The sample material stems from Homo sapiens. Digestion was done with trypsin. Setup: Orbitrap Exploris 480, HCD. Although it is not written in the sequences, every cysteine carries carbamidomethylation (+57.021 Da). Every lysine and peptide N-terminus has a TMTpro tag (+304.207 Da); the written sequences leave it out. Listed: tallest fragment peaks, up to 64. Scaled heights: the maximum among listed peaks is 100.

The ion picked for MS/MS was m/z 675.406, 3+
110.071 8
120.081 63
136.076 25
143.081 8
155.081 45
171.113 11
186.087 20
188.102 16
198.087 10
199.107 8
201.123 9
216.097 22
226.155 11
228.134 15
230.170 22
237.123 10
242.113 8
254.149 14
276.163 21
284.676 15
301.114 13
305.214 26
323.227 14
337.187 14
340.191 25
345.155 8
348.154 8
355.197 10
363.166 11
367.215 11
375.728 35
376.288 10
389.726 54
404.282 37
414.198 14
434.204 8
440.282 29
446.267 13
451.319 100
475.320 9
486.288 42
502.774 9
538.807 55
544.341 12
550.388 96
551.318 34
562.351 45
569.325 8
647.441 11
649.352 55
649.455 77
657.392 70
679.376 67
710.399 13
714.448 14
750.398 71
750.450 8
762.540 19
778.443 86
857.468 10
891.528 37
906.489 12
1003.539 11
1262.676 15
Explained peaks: 451.319 (y1 +K); 550.388 (y2 +V); 649.455 (y3 +V); 762.540 (y4 +I); 404.282 (b1 +V); 551.318 (b2 +M[Oxidation]); 679.376 (b3 +Q); 778.443 (b4 +V); 891.528 (b5 +L); 1262.676 (b9); 714.448 (b4-CH4SO); 376.288 (a1); 750.450 (a4); 301.114 (int. NAD); 414.198 (int. LNAD); 305.214 (whole tag)
Hits:
1. VM[Oxidation]QVLNADAIVVK	99%
PTMs: oxidation on M2
Chemical formula: C78[13C]14H160N18[15N]4O25S
Backbone bonds with an ion: 9 of 12
Species: Homo sapiens
Neutral mass: 2023.196 Da